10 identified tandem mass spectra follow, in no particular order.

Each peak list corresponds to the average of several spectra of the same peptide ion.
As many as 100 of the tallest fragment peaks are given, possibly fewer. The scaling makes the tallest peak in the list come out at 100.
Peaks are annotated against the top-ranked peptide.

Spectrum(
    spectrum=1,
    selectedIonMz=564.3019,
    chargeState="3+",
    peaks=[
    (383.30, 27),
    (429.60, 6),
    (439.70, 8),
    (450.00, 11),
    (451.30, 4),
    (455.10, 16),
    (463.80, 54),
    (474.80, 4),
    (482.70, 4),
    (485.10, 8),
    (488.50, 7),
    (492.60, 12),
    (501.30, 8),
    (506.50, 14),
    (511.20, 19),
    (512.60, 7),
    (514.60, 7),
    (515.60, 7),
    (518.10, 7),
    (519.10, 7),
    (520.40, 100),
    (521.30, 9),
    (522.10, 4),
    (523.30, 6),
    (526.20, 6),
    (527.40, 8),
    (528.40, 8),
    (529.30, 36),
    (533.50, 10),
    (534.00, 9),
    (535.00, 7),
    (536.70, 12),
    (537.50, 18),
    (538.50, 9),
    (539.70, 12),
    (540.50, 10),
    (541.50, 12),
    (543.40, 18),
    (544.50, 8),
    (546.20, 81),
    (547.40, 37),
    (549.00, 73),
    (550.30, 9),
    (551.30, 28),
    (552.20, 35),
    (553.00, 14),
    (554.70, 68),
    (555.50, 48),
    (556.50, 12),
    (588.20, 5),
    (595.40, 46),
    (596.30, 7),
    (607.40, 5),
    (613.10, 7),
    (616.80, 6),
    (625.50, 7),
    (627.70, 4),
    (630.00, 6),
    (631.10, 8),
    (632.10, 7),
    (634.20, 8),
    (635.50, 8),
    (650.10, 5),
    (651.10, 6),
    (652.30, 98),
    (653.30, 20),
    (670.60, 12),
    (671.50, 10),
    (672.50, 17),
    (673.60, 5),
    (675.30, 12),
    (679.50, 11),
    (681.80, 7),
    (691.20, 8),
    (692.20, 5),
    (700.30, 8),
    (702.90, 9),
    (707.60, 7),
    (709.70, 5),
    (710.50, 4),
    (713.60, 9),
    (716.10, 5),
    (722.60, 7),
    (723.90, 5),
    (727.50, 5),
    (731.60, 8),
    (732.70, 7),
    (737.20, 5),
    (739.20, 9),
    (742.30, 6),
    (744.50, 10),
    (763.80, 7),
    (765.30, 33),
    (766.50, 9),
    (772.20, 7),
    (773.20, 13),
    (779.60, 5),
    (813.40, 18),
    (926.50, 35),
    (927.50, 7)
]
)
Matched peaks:
ion	m/z
y5	595.40
y6 +G	652.30
y7 +I	765.30
y7 2+	383.30
y8 2+ +I	439.70
b7	700.30
b8 +L	813.40
b9 +I	926.50
b9 2+	463.80
b10 2+ +I	520.40
b11 2+ +G	549.00
y5 iso1	596.30
y6 iso1	653.30
b9 iso1	927.50
Candidates, best first:
* LHSFSAGLIIGGNNYK - 99%
Calculated monoisotopic mass: 1689.8839 Da
Species: Schizosaccharomyces pombe

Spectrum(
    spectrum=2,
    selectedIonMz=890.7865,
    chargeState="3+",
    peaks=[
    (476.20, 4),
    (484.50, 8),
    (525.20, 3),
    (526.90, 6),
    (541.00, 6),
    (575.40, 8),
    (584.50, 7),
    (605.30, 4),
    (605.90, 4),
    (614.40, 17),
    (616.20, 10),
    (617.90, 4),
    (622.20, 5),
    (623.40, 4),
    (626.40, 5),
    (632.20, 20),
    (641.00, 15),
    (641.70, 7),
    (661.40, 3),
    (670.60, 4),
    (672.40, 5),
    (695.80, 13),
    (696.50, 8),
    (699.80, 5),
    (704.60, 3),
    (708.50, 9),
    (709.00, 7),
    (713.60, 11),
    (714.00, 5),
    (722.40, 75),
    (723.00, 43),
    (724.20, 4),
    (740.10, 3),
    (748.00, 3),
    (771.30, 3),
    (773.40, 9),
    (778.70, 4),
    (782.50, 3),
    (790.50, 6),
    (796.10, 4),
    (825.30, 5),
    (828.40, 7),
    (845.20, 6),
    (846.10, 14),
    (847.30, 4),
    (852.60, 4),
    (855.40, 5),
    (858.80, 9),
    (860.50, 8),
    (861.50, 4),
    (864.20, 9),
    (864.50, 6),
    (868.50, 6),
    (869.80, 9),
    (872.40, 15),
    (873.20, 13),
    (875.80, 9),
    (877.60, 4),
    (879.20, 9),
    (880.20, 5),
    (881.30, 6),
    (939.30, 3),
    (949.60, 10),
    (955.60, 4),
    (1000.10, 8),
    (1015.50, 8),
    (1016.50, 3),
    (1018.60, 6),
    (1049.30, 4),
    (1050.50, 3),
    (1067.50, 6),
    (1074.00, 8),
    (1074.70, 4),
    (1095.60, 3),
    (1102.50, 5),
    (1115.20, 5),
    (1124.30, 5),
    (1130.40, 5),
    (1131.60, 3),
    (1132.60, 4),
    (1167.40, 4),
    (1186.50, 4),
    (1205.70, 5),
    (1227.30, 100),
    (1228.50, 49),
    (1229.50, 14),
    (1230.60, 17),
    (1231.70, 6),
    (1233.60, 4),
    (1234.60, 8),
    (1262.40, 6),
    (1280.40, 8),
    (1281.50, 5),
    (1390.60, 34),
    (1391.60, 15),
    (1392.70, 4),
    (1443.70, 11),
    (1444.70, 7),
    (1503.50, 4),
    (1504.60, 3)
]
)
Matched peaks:
ion	m/z
y5	525.20
y7 +TF	773.40
y9 +LE	1015.50
y10 +D	1130.40
y11 +P	1227.30
y11 2+	614.40
y12 +Y	1390.60
y12 2+	695.80
b8 2+	484.50
b11 2+ +LSL	641.00
b12 +Y	1443.70
b12 2+	722.40
b14 2+ +PD	828.40
b16 2+ +LE	949.60
b18 2+ +TF	1074.00
b21 2+ +TYG	1234.60
b12-H2O 2+	713.60
b11-H2O 2+ or b11-NH3 2+	632.20
y9 iso1	1016.50
y10 iso1	1131.60
y11 iso1	1228.50
y12 iso1	1391.60
b12 iso1	1444.70
Candidates, best first:
* NVKPIHYDLSLYPDLETFTYGGK - 99%
Calculated monoisotopic mass: 2669.3377 Da
Species: Schizosaccharomyces pombe

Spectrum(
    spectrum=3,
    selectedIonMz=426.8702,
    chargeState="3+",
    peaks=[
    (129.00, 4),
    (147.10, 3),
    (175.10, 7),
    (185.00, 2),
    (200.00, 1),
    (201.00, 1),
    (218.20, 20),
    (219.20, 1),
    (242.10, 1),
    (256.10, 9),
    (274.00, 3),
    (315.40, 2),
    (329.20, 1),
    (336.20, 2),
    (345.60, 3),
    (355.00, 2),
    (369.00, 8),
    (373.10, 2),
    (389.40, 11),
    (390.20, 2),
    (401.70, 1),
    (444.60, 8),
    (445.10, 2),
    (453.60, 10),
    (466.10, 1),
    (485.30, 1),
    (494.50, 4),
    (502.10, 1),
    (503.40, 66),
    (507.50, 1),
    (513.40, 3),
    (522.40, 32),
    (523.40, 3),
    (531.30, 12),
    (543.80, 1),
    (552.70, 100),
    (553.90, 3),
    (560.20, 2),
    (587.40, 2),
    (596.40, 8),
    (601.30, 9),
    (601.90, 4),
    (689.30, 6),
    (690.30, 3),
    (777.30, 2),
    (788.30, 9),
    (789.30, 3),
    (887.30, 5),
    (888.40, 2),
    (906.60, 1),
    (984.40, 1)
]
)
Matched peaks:
ion	m/z
y2 +AK	218.20
y6 2+	345.60
y7 +S	777.30
y7 2+	389.40
y8 2+ +E	453.60
y9 2+ +V	503.40
y10 2+ +V	552.70
y10 3+	369.00
y11 2+ +S	596.40
b2 +SS	175.10
b3 +V	274.00
b10 2+	531.30
y1-H2O	129.00
y11-H2O 2+	587.40
b3-H2O	256.10
b10-H2O 2+	522.40
Candidates, best first:
* SSVVESHYGDAK - 99%
Calculated monoisotopic mass: 1277.5888 Da
Species: Schizosaccharomyces pombe

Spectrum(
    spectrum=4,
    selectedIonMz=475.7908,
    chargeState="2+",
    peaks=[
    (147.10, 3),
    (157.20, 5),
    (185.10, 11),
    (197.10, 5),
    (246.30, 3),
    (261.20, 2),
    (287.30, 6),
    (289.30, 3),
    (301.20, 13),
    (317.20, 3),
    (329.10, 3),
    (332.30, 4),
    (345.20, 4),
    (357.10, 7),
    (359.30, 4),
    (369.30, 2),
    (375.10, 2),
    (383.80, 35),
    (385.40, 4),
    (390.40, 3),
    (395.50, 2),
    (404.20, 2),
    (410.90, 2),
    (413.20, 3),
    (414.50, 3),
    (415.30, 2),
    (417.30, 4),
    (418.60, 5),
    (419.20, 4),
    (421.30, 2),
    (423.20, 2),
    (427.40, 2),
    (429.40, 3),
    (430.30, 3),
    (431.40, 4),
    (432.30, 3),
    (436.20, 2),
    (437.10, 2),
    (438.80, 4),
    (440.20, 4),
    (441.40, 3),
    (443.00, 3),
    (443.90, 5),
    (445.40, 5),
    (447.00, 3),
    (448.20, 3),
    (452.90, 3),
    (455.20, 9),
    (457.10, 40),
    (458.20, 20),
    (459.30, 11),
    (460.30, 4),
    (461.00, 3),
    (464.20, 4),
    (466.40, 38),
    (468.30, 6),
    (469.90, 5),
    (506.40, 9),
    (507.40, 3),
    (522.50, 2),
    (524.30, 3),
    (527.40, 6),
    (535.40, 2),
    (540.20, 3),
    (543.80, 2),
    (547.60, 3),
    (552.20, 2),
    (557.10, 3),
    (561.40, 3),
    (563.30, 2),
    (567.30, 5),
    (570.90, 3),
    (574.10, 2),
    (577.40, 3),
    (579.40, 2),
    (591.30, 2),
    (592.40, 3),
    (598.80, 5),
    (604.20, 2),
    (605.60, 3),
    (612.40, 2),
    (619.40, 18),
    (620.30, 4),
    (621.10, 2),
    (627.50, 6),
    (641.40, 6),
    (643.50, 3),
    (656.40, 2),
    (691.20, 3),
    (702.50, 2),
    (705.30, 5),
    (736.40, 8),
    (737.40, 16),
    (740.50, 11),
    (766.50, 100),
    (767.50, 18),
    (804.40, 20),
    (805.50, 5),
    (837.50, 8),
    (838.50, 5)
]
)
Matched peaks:
ion	m/z
y1 +K	147.10
y3 +LV	359.30
y4 +M[Oxidation]	506.40
y5 +L	619.40
y6 +F	766.50
y6 2+	383.80
y7 +A	837.50
b2 +LA	185.10
b3 +F	332.30
b5 +LM[Oxidation]	592.40
b7 +LV	804.40
a2	157.20
parent-H2O 2+	466.40
y4 iso1	507.40
y5 iso1	620.30
y6 iso1	767.50
b7 iso1	805.50
y7 iso1	838.50
Candidates, best first:
* LAFLM[Oxidation]LVK - 99%
Calculated monoisotopic mass: 949.5671 Da
Species: Schizosaccharomyces pombe

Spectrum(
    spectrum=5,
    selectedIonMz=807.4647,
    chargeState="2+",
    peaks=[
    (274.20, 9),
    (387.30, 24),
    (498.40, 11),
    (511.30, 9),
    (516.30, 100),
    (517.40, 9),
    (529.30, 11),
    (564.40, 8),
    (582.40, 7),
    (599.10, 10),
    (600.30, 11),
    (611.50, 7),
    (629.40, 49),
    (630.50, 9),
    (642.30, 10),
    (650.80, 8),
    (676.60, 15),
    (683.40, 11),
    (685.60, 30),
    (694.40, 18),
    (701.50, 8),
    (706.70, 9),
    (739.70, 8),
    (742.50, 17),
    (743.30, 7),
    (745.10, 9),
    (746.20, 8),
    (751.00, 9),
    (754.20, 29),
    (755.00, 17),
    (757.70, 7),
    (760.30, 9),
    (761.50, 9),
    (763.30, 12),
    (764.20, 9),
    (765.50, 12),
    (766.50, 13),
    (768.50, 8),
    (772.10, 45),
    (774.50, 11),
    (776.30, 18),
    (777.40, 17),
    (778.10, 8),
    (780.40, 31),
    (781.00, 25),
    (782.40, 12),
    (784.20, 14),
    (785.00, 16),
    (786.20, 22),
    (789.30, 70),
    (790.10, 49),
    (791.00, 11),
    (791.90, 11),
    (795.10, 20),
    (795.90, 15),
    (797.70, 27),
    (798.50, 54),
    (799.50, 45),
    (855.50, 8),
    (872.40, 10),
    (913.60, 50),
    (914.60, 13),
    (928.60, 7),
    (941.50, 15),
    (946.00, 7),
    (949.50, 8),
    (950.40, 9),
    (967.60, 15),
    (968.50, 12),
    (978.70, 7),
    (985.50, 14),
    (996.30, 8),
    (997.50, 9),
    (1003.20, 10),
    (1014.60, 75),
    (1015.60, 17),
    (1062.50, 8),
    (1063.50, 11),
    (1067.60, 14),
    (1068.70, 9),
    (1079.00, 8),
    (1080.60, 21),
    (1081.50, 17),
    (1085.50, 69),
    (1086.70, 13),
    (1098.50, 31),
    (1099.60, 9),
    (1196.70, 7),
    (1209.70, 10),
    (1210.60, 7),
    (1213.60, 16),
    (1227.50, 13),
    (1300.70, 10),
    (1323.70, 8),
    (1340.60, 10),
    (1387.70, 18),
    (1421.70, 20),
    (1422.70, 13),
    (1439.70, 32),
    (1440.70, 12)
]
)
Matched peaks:
ion	m/z
y2 +VR	274.20
y3 +L	387.30
y4 +E	516.30
y5 +I	629.40
y6 +L	742.50
y7 +G	799.50
y8 +N	913.60
y9 +T	1014.60
y10 +A	1085.50
y11 +Q	1213.60
y12 +S	1300.70
y13 +S	1387.70
y13 2+	694.40
y14 2+ +L	751.00
b5	529.30
b6 +A	600.30
b7 +T	701.50
b9 +NG	872.40
b10 +L	985.50
b11 +I	1098.50
b14 +ELV	1439.70
y5-H2O	611.50
y10-H2O	1067.60
y11-NH3	1196.70
b5-H2O	511.30
b6-H2O	582.40
b7-H2O	683.40
b9-NH3	855.50
b10-H2O	967.60
b11-H2O	1080.60
b12-H2O	1209.70
b13-NH3	1323.70
b14-H2O	1421.70
parent-H2O 2+	798.50
y4 iso1	517.40
y5 iso1	630.50
y8 iso1	914.60
y9 iso1	1015.60
y10-H2O iso1	1068.70
b11-H2O iso1	1081.50
y10 iso1	1086.70
b11 iso1	1099.60
b14-H2O iso1	1422.70
b14 iso1	1440.70
Candidates, best first:
* ILSSQATNGLIELVR - 99%
Calculated monoisotopic mass: 1612.9148 Da
Species: Schizosaccharomyces pombe

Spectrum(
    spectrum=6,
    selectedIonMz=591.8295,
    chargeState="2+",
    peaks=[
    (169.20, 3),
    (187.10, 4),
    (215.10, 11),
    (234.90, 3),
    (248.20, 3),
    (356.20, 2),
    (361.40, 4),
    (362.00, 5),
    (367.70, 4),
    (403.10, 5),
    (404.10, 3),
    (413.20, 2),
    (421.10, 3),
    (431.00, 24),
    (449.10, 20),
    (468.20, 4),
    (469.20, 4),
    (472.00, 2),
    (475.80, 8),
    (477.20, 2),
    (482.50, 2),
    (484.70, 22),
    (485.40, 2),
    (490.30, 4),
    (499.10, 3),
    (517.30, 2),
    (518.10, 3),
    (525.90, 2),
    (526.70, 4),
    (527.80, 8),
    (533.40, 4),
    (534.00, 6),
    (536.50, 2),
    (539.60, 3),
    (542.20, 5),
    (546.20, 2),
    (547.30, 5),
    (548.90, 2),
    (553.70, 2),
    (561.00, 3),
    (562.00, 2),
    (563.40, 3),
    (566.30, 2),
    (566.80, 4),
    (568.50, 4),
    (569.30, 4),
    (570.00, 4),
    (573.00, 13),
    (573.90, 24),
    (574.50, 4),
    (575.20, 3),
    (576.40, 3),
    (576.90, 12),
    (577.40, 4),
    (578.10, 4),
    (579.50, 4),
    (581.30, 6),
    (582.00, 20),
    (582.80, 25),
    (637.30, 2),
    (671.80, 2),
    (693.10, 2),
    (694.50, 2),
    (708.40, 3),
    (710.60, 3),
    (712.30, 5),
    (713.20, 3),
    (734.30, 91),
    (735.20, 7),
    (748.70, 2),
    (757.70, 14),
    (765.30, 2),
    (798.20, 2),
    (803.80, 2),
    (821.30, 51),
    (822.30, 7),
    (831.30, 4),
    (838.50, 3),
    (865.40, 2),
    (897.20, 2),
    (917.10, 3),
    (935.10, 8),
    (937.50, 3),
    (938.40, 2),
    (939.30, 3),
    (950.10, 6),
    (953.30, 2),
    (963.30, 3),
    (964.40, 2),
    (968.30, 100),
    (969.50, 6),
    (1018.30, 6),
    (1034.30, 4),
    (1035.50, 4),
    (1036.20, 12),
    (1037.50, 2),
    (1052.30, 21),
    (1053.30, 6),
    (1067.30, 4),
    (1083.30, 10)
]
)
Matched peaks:
ion	m/z
y4	449.10
y5 +P	546.20
y7 +FK	821.30
y8 +F	968.30
y8 2+	484.70
b2 +LT	215.10
b5 +FFK	637.30
b6 +P	734.30
b9 +SNT	1036.20
y4-H2O	431.00
y9-NH3	1052.30
b9-H2O	1018.30
a2	187.10
parent-H2O 2+	582.80
b6 iso1	735.20
y7 iso1	822.30
y9-NH3 iso1	1053.30
Candidates, best first:
* LTFFKPSNTK - 90%
Calculated monoisotopic mass: 1181.6445 Da
Species: Schizosaccharomyces pombe

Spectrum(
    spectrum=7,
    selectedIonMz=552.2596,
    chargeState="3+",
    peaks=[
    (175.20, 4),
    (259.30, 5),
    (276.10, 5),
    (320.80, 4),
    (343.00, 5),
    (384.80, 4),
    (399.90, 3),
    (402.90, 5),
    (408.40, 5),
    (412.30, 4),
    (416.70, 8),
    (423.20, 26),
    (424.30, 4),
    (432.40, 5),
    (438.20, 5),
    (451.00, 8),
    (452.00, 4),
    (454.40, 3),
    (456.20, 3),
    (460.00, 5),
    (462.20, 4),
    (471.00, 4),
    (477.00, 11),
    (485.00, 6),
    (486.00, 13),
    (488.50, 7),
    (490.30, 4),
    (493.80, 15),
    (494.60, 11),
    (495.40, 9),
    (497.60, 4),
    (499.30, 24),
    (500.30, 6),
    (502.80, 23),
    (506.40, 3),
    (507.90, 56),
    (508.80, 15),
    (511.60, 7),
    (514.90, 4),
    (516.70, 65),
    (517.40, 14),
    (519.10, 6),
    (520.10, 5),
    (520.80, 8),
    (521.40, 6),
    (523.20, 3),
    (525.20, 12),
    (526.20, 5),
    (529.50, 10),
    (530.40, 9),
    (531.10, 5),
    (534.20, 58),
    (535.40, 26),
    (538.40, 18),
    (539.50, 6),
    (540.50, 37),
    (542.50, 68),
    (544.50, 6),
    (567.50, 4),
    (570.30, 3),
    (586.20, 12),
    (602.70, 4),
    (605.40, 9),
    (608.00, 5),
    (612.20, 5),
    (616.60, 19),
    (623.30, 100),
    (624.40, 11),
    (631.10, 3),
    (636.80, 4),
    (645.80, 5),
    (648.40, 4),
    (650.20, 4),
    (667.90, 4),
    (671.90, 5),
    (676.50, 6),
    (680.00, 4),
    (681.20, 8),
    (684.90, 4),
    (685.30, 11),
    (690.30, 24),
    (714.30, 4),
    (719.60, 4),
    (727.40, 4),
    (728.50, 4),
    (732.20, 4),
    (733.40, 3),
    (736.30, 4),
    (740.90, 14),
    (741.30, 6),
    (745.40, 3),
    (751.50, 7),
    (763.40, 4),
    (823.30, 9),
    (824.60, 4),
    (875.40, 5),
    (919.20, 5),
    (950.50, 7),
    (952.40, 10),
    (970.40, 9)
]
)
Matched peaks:
ion	m/z
y1 +R	175.20
y2 +T	276.10
y5 +AEF	623.30
y6 +L	736.30
y7 +S	823.30
y8 +M[Oxidation]	970.40
y8 2+	486.00
b5	586.20
b6 +V	685.30
b7 2+ +M[Oxidation]	416.70
b9 2+ +SL	516.70
b12 2+ +AEF	690.30
b13 2+ +T	740.90
y8-H2O	952.40
b9-H2O 2+	507.90
y3 or b4	423.20
y10 2+ or b11 2+	616.60
y5 iso1	624.40
Candidates, best first:
* NHGNYVM[Oxidation]SLAEFTR - 99%
Calculated monoisotopic mass: 1653.7569 Da
Species: Schizosaccharomyces pombe

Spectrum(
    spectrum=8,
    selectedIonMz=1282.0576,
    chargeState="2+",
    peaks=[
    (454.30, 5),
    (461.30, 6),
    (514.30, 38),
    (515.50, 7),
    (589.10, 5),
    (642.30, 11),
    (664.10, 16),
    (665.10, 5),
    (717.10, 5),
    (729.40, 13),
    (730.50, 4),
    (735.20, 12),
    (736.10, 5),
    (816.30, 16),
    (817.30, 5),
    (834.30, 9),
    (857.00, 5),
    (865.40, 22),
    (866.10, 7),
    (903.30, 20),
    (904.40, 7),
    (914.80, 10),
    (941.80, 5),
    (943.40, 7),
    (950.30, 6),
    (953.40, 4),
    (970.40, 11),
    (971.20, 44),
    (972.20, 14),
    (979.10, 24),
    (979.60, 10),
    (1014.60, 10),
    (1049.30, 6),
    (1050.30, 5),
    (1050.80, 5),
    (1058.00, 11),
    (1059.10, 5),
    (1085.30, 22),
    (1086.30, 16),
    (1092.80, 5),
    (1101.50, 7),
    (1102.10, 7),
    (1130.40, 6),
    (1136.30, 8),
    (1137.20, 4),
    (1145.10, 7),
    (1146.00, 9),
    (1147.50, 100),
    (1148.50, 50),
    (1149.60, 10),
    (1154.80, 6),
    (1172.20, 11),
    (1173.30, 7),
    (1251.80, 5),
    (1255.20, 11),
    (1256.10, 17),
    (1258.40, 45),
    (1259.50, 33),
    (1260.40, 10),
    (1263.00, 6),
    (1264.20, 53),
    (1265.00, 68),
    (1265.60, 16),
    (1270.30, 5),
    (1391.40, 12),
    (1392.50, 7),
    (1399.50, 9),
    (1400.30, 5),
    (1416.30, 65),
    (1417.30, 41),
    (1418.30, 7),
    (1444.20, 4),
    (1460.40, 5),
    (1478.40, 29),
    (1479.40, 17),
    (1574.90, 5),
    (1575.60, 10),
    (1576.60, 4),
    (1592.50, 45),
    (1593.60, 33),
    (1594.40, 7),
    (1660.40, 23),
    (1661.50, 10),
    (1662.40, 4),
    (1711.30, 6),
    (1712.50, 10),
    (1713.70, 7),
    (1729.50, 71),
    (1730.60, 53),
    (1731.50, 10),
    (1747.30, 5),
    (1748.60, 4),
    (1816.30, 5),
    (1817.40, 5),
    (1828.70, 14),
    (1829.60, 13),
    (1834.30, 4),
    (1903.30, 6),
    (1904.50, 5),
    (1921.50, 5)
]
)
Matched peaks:
ion	m/z
y4	514.30
y6 +GA	642.30
y7 +S	729.40
y8 +S	816.30
y9 +S	903.30
y11 +PF	1147.50
y13 +DE	1391.40
y14 +S	1478.40
y15 +N	1592.50
y16 +H	1729.50
y17 +V	1828.70
y17 2+	914.80
y18 2+ +A	950.30
y19 2+ +G	979.10
y20 2+ +A	1014.60
y21 2+ +S	1058.00
y22 2+ +S	1101.50
b7	664.10
b8 +A	735.20
b9 +V	834.30
b10 +H	971.20
b11 +N	1085.30
b12 +S	1172.20
b14 +DE	1416.30
b16 +PF	1660.40
b19 +SSS	1921.50
y11-NH3	1130.40
y14-H2O	1460.40
y15-NH3	1575.60
y16-NH3	1712.50
b6-H2O	589.10
b8-H2O	717.10
b10-H2O	953.40
b13-NH3	1270.30
b14-NH3	1399.50
y16 2+ or b17-H2O 2+	865.40
b7 iso1	665.10
y7 iso1	730.50
b8 iso1	736.10
y9 iso1	904.40
b10 iso1	972.20
b11 iso1	1086.30
y11 iso1	1148.50
b12 iso1	1173.30
y13 iso1	1392.50
b14-NH3 iso1	1400.30
b14 iso1	1417.30
y14 iso1	1479.40
y15-NH3 iso1	1576.60
y15 iso1	1593.60
b16 iso1	1661.50
y16-NH3 iso1	1713.70
y16 iso1	1730.60
y17 iso1	1829.60
Candidates, best first:
* Q[Gln->pyro-Glu]YSSSAGAVHNSDEPFSSSGAPQNR - 99%
Calculated monoisotopic mass: 2562.1007 Da
Species: Schizosaccharomyces pombe

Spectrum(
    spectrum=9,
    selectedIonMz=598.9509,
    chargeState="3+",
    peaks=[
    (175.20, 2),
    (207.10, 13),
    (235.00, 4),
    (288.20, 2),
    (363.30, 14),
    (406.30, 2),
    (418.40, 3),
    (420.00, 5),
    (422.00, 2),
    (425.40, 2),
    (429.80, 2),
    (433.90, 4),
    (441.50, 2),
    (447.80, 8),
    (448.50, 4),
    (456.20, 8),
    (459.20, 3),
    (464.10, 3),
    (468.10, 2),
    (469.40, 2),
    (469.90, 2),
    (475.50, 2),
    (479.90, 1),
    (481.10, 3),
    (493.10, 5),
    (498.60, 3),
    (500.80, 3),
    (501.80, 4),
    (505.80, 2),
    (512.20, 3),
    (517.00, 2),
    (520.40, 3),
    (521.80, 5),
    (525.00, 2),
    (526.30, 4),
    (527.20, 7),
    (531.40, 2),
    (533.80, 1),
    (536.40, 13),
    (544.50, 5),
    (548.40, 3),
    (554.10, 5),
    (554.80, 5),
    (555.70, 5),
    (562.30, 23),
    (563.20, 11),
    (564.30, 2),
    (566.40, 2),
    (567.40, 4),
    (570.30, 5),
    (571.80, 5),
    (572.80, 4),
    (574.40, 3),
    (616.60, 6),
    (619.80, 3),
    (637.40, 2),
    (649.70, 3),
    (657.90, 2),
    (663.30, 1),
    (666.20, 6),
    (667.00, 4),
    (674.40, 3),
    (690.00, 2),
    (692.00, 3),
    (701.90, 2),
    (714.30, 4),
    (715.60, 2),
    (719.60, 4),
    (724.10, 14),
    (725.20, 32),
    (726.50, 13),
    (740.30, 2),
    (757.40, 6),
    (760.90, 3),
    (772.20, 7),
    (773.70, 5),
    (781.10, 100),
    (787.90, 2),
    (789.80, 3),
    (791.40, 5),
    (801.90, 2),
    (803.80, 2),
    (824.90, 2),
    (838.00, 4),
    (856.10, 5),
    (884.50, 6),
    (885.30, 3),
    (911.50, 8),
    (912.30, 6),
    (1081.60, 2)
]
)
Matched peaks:
ion	m/z
y1 +R	175.20
y2 +L	288.20
y4 +NC[Carbamidomethyl]	562.30
y5 +Y	725.20
y5 2+	363.30
y6 +W	911.50
y6 2+	456.20
y8 +GL	1081.60
y11 2+ +DLH	724.10
y12 2+ +N	781.10
b2 +SF	235.00
b4 +ND	464.10
b6 +LH	714.30
b8 +GL	884.50
a2	207.10
y4 iso1	563.20
Candidates, best first:
* SFNDLHGLWYNC[Carbamidomethyl]LR - 99%
Calculated monoisotopic mass: 1793.8308 Da
Species: Schizosaccharomyces pombe

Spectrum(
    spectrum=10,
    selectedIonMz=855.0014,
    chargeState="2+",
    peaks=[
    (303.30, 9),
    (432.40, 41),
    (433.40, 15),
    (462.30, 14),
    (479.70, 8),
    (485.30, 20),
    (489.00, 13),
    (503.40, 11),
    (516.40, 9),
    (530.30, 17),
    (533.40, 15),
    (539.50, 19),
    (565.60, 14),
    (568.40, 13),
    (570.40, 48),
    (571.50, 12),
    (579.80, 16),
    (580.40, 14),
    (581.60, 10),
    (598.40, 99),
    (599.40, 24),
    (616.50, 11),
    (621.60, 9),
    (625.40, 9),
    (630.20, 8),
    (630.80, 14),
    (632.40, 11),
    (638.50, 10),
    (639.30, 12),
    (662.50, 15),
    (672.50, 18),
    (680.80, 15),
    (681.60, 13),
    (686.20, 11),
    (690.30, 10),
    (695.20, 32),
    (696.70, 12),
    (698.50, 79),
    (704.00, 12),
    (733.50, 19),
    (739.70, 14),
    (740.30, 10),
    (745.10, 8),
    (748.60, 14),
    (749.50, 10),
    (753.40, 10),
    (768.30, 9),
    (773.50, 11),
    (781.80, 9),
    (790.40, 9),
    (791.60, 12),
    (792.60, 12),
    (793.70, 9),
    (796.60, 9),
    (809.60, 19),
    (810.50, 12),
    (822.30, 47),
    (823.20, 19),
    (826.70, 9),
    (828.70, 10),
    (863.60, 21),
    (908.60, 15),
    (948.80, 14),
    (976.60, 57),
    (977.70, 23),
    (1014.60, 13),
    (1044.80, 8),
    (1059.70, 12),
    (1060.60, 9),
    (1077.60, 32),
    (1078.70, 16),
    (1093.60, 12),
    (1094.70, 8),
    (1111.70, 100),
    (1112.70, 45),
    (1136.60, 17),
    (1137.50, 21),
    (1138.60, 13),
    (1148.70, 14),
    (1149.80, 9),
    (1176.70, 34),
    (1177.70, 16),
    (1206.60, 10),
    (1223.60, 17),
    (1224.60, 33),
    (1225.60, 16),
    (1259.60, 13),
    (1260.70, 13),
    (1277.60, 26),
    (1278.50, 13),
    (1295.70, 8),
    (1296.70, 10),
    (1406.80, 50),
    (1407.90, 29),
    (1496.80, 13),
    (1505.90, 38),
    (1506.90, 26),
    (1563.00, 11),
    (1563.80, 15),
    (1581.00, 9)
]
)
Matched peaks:
ion	m/z
y3 +VGK	303.30
y5 +TE	533.40
y6 +V	632.40
y7 +T	733.50
y10 +PAL	1014.60
y11 +P	1111.70
y12 +L	1224.60
b4	485.30
b5 +L	598.40
b8 +PPA	863.60
b9 +L	976.60
b10 +T	1077.60
b11 +V	1176.70
b13 +TE	1406.80
b14 +V	1505.90
b15 +G	1563.00
y11-H2O	1093.60
b5-H2O	580.40
b10-H2O	1059.70
a5	570.40
y4 or b8 2+	432.40
b5 iso1	599.40
b9 iso1	977.70
b10 iso1	1078.70
y11-H2O iso1	1094.70
y11 iso1	1112.70
b11 iso1	1177.70
y12 iso1	1225.60
b13 iso1	1407.90
b14 iso1	1506.90
Candidates, best first:
* LRQSLPPALTVTEVGK - 99%
Calculated monoisotopic mass: 1707.9883 Da
Species: Schizosaccharomyces pombe

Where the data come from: The sample was obtained from Schizosaccharomyces pombe. Fragmentation technique: CID. Expect fragment mass errors of up to 0.5 m/z.